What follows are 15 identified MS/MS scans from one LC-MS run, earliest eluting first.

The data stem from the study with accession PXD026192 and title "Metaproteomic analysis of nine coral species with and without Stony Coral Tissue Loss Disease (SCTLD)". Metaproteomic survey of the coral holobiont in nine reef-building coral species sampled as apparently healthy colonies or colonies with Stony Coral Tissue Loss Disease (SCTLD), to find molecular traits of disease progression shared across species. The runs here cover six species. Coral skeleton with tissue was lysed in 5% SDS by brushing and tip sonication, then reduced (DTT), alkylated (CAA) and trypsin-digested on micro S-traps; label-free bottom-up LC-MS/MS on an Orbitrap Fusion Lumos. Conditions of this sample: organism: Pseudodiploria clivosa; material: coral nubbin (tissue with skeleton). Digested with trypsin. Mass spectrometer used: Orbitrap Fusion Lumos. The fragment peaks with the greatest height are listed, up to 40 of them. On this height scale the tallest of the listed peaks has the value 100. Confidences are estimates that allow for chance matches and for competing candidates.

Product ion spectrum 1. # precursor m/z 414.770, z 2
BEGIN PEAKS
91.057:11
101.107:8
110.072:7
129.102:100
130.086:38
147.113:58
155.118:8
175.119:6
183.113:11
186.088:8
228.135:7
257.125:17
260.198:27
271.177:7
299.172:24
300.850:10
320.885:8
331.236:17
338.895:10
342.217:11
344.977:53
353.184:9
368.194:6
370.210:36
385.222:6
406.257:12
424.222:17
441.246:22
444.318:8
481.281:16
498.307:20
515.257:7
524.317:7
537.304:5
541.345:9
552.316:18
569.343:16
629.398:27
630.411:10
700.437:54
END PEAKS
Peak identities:
- a1, 101.107
- y1-H2O, 129.102
- y1-NH3, 130.086
- y1, 147.113
- b2-NH3, 183.113
- int AN, 186.088
- int NL, 228.135
- int AAN, 257.125
- y2, 260.198
- b3, 271.177
- int ANL, 299.172
- y3, 331.236
- b4-NH3, 368.194
- int AANL, 370.210
- b4, 385.222
- precursor-NH3²⁺, 406.257
- y4, 444.318
- b5-NH3, 481.281
- b5, 498.307
- a6, 541.345
- b6-NH3, 552.316
- b6, 569.343
- y6, 629.398
- y7, 700.437
Peptide: KAANLAIK (secure, 99%)
Elemental formula: C37H69N11O10 | Intensity explained: 73% | Observed mass: 827.525 Da | Order not shown by the fragments: none

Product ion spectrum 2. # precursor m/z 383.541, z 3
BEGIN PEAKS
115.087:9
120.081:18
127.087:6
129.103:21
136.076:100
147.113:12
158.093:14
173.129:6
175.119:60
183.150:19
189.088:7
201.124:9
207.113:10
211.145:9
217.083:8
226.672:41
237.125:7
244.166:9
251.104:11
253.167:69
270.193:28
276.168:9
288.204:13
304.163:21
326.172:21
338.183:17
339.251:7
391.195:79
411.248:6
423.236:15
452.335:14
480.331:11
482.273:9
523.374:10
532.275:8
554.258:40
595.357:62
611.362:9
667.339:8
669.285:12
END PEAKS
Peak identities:
- b2-NH3²⁺, 127.087
- imm Y, 136.076
- y1-NH3, 158.093
- y1, 175.119
- int PL-CO, 183.150
- int SE-CO, 189.088
- int PL, 211.145
- int SE, 217.083
- int YS, 251.104
- b2-NH3, 253.167
- b2, 270.193
- y2, 304.163
- int PLD, 326.172
- a3, 339.251
- y3, 391.195
- a4, 452.335
- b4, 480.331
- int RPLD, 482.273
- y4, 554.258
- b5, 595.357
- y5, 669.285
Peptide: LRPLDYSER (secure, 99%)
Elemental formula: C50H81N15O16 | Intensity explained: 72% | Observed mass: 1147.601 Da | Order not shown by the fragments: L1-R2, P3-L4

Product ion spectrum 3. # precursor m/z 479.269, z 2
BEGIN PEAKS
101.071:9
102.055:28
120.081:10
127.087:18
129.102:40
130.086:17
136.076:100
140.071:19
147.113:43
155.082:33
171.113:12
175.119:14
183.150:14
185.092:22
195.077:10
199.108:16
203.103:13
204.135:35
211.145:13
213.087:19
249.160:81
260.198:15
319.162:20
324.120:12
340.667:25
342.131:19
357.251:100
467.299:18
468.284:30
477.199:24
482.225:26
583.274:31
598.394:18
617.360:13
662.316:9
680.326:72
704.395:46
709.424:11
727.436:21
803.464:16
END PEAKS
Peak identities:
- imm Q, 101.071
- a1, 102.055
- y1-H2O, 129.102
- y1-NH3, 130.086
- y1, 147.113
- a2, 203.103
- b2-H2O, 213.087
- y2, 260.198
- b3-H2O, 342.131
- y3, 357.251
- y4-H2O, 467.299
- y4-NH3, 468.284
- b5-H2O, 583.274
- y5, 598.394
- b6-H2O, 680.326
- y6-H2O, 709.424
- y6, 727.436
Peptide: ETELQPLK (secure, 99%)
Elemental formula: C42H72N10O15 | Intensity explained: 46% | Observed mass: 956.523 Da | Order not shown by the fragments: E1-T2, L4-Q5

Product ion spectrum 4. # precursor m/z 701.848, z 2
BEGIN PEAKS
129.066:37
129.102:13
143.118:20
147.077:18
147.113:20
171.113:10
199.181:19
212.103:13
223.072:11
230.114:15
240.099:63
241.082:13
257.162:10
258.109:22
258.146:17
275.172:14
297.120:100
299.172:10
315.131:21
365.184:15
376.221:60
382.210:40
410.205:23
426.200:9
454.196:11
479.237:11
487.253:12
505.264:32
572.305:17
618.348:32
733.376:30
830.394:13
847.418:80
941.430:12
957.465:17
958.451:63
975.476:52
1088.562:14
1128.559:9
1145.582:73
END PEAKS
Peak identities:
- y1-H2O, 129.102
- int GI-CO, 143.118
- y1, 147.113
- int GI, 171.113
- a2, 230.114
- b2-H2O, 240.099
- b2-NH3, 241.082
- y2-H2O, 257.162
- b2, 258.109
- y2-NH3, 258.146
- y2, 275.172
- b3-H2O, 297.120
- int QGI, 299.172
- b3, 315.131
- y3, 376.221
- b4-H2O, 410.205
- y8-H2O²⁺, 479.237
- y4-H2O, 487.253
- y4, 505.264
- y5, 618.348
- y6, 733.376
- y7-NH3, 830.394
- y7, 847.418
- y8-H2O, 957.465
- y8-NH3, 958.451
- y8, 975.476
- y9, 1088.562
- y10-NH3, 1128.559
- y10, 1145.582
Peptide: EQGIQNDLETQK (secure, 99%)
Elemental formula: C57H95N17O24 | Intensity explained: 81% | Observed mass: 1401.681 Da | Order not shown by the fragments: E1-Q2

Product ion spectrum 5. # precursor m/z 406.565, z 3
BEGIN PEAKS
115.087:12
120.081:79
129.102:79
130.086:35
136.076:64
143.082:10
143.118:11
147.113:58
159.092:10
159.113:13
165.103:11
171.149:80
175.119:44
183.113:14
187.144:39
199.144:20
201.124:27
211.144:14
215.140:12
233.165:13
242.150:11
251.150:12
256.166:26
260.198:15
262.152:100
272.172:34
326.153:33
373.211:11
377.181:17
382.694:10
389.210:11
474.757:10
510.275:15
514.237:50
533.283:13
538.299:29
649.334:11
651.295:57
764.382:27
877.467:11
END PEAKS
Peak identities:
- int AA-CO, 115.087
- int AA, 143.082
- a2, 171.149
- y1, 175.119
- b2, 199.144
- int VAA, 242.150
- int LH, 251.150
- int AAL, 256.166
- y2, 262.152
- y5²⁺, 326.153
- y3, 377.181
- y6²⁺, 382.694
- y8²⁺, 474.757
- y9²⁺, 510.275
- y4, 514.237
- y5, 651.295
- y6, 764.382
- y7, 877.467
Peptide: VVAALLHHDSR (secure, 99%)
Elemental formula: C53H88N18O15 | Intensity explained: 47% | Observed mass: 1216.673 Da | Order not shown by the fragments: none

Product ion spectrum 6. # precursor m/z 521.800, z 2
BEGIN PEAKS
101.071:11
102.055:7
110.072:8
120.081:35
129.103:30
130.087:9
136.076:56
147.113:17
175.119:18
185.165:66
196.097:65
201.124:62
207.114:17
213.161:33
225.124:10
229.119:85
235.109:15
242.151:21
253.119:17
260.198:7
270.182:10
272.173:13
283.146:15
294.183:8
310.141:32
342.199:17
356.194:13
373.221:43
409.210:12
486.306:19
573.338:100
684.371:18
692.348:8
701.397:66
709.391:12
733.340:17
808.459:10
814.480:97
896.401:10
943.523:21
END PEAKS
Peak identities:
- imm Q, 101.071
- imm E, 102.055
- y1, 175.119
- a2, 201.124
- b2, 229.119
- int LQ, 242.151
- y3-NH3, 356.194
- y3, 373.221
- y4, 486.306
- y5, 573.338
- y6-NH3, 684.371
- y6, 701.397
- y7, 814.480
- y8, 943.523
Peptide: VELQSLPTR (secure, 99%)
Elemental formula: C45H79N13O15 | Intensity explained: 52% | Observed mass: 1041.585 Da | Order not shown by the fragments: P7-T8

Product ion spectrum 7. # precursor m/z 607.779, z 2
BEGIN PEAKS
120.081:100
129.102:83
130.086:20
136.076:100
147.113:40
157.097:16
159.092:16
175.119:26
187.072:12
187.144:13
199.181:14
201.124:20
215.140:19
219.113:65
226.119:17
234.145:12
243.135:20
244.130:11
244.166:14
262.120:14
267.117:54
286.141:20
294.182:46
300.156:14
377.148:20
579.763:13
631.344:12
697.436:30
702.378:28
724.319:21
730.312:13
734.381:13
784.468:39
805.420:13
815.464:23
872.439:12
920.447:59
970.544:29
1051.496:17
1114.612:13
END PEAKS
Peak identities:
- y1-H2O, 129.102
- y1-NH3, 130.086
- imm Y, 136.076
- y1, 147.113
- imm W, 159.092
- y2, 234.145
- a2, 267.117
- y6, 734.381
- y7, 805.420
- y8, 920.447
- y9, 1051.496
Peptide: YMDAWNTVSK (secure, 99%)
Elemental formula: C54H79N13O17S | Intensity explained: 38% | Observed mass: 1213.543 Da | Order not shown by the fragments: W5-V8

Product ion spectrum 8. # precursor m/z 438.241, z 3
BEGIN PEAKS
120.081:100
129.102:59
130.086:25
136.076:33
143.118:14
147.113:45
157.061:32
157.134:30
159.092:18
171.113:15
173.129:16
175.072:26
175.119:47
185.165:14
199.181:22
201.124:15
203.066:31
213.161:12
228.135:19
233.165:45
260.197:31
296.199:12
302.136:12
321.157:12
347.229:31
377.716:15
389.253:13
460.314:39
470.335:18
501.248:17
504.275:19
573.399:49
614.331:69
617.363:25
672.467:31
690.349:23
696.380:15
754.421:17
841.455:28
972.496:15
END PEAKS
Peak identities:
- a2, 143.118
- b2, 171.113
- y1, 175.119
- b3, 228.135
- y6²⁺, 377.716
- y3, 389.253
- y4, 504.275
- y5, 617.363
- y6, 754.421
- y7, 841.455
- y8, 972.496
Peptide: LGGLMSHIDTIR (secure, 99%)
Elemental formula: C56H97N17O17S | Intensity explained: 21% | Observed mass: 1311.701 Da | Order not shown by the fragments: L1-G2, T10-I11

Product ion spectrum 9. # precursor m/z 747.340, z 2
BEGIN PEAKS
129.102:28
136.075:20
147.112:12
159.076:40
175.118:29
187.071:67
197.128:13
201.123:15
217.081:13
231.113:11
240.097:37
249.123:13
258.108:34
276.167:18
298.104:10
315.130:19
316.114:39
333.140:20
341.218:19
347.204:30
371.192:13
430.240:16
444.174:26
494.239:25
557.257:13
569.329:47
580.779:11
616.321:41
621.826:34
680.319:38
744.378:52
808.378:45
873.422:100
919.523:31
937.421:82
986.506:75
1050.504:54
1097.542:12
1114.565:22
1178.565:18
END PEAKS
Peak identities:
- a2, 159.076
- y1, 175.118
- b2, 187.071
- int EQ-H2O, 240.097
- int EQ, 258.108
- y2, 276.167
- b3-H2O, 298.104
- b3, 316.114
- y3, 347.204
- int EQL, 371.192
- y4-CH4SO, 430.240
- b4, 444.174
- y4, 494.239
- b5, 557.257
- y9-H2O²⁺, 580.779
- y5-CH4SO, 616.321
- y5, 680.319
- y6-CH4SO, 744.378
- y6, 808.378
- y7-CH4SO, 873.422
- y7, 937.421
- y8-CH4SO, 986.506
- y8, 1050.504
- y9-CH4SO, 1114.565
- y9, 1178.565
Peptide: DAEQLEQWM(ox)ATR (secure, 99%)
Elemental formula: C62H96N18O23S | Intensity explained: 75% | Observed mass: 1492.665 Da | Order not shown by the fragments: D1-A2

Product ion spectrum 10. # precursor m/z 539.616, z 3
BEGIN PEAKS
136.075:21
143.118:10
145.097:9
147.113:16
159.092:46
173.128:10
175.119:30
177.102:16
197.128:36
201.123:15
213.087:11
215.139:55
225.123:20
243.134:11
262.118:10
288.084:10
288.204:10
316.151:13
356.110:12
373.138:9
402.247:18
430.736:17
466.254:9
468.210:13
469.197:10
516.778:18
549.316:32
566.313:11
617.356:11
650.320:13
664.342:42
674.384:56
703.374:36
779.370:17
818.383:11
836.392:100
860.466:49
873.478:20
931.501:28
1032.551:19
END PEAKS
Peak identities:
- y1, 147.113
- imm W, 159.092
- b3-NH3, 356.110
- b3, 373.138
- y7²⁺, 430.736
- y8²⁺, 466.254
- b4-H2O, 468.210
- b4-NH3, 469.197
- y9²⁺, 516.778
- y10²⁺, 566.313
- y6, 674.384
- y7, 860.466
- y8, 931.501
- y9, 1032.551
Peptide: QDEIVTAWGNLKDK (secure, 99%)
Elemental formula: C71H113N19O24 | Intensity explained: 35% | Observed mass: 1615.826 Da | Order not shown by the fragments: Q1-E3, G9-D13

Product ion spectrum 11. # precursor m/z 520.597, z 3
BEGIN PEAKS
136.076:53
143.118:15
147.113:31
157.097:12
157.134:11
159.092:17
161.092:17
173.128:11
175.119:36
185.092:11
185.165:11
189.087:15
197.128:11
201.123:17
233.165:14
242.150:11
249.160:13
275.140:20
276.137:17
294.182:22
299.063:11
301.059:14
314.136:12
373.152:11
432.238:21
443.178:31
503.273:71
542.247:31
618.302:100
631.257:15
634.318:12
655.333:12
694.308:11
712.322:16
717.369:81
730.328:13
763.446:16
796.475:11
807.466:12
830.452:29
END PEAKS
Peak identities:
- int SP-CO, 157.097
- imm W, 159.092
- a2, 161.092
- y1, 175.119
- int SP, 185.092
- b2, 189.087
- int PSE, 314.136
- int DAW, 373.152
- y3, 432.238
- int PSEE, 443.178
- y4, 503.273
- int PSEEV, 542.247
- y5, 618.302
- b6, 631.257
- int PSEEVI, 655.333
- b7-H2O, 712.322
- y6, 717.369
- b7, 730.328
- y7, 830.452
Peptide: TSPSEEVIVDAWAR (secure, 99%)
Elemental formula: C68H106N18O24 | Intensity explained: 61% | Observed mass: 1558.769 Da | Order not shown by the fragments: T1-S2, P3-E6, W12-A13

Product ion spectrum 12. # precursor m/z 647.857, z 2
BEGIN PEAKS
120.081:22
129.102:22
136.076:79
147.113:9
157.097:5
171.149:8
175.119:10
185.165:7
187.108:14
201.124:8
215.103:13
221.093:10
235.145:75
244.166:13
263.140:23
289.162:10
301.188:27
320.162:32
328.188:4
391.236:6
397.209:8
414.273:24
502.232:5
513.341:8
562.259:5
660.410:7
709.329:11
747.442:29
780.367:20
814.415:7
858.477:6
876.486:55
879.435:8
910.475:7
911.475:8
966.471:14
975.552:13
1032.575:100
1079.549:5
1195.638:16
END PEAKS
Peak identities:
- imm F, 120.081
- y1-H2O, 129.102
- imm Y, 136.076
- y1, 147.113
- int GV, 157.097
- int YG, 221.093
- a2, 235.145
- y2, 244.166
- b2, 263.140
- y3, 301.188
- b3, 320.162
- y4, 414.273
- y5, 513.341
- y6, 660.410
- y7, 747.442
- y8-H2O, 858.477
- y8, 876.486
- y9, 975.552
- y10, 1032.575
- y11, 1195.638
Peptide: VYGVESFVLGPK (secure, 99%)
Elemental formula: C62H95N13O17 | Intensity explained: 76% | Observed mass: 1293.699 Da | Order not shown by the fragments: none
Probably mixed in: DVLSVAFSADNR [z=2] - y1 175.119, b2 215.103, y2 289.162, b3 328.188, y5 562.259, y6 709.329, y7 780.367, y8 879.435, y9 966.471, y10 1079.549

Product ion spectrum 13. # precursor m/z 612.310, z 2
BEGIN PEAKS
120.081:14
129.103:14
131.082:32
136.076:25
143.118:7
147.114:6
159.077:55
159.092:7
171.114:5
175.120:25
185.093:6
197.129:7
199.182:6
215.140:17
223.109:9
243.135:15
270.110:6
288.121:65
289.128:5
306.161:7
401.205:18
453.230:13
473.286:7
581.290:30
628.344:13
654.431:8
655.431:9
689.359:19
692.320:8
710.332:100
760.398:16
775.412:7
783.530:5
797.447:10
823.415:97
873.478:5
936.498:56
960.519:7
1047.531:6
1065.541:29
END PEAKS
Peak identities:
- imm F, 120.081
- a2, 131.082
- b2, 159.077
- y1, 175.120
- int EL-CO, 215.140
- int EL, 243.135
- b3-H2O, 270.110
- b3, 288.121
- y2, 306.161
- b4, 401.205
- y3, 453.230
- y4, 581.290
- y5-H2O, 692.320
- y5, 710.332
- y6, 823.415
- y7, 936.498
- y8-H2O, 1047.531
- y8, 1065.541
Peptide: SAELIEQFMR (secure, 99%)
Elemental formula: C53H86N14O17S | Intensity explained: 74% | Observed mass: 1222.605 Da | Order not shown by the fragments: S1-A2
Probably mixed in: KADVIQAAYLASEVAQR [z=3] - y4 473.286, y6 689.359, y7 760.398, y8 873.478, b9 960.519

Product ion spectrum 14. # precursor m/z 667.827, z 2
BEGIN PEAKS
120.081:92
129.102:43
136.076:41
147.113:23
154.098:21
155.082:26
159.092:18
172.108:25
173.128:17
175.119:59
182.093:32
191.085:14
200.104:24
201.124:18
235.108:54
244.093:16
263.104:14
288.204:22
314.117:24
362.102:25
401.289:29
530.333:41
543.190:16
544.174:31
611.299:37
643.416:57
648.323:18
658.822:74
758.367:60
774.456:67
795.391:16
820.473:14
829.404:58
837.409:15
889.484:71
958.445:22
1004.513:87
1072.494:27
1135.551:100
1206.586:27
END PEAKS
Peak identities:
- a2, 172.108
- y1, 175.119
- b2-H2O, 182.093
- b2, 200.104
- y2, 288.204
- b3-NH3, 314.117
- int MDD, 362.102
- y3, 401.289
- y4, 530.333
- b5-H2O, 543.190
- b5-NH3, 544.174
- y5, 643.416
- precursor-H2O²⁺, 658.822
- y6, 774.456
- y7, 889.484
- y8, 1004.513
- y9, 1135.551
- y10, 1206.586
Peptide: QAMDDMLEILR (secure, 99%)
Elemental formula: C55H95N15O19S2 | Intensity explained: 55% | Observed mass: 1333.639 Da | Order not shown by the fragments: none

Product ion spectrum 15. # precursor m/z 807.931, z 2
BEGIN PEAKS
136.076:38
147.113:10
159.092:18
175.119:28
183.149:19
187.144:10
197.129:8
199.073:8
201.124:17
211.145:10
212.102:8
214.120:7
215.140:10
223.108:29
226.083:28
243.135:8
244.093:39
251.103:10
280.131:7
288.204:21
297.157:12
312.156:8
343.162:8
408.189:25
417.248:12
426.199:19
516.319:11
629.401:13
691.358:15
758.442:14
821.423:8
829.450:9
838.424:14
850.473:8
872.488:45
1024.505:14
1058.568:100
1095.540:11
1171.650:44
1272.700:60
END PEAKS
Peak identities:
- imm W, 159.092
- y1, 175.119
- int TL-CO, 187.144
- int TL-H2O, 197.129
- int VT, 201.124
- int NV, 214.120
- int TL, 215.140
- b2-H2O, 226.083
- int EL, 243.135
- b2, 244.093
- y2, 288.204
- b3, 343.162
- y3, 417.248
- b4-H2O, 426.199
- y4, 516.319
- y5, 629.401
- y6, 758.442
- y7, 872.488
- y8, 1058.568
- y9, 1171.650
- y10, 1272.700
Peptide: ENVTLWNELVELR (secure, 99%)
Elemental formula: C72H115N19O23 | Intensity explained: 67% | Observed mass: 1613.847 Da | Order not shown by the fragments: E1-N2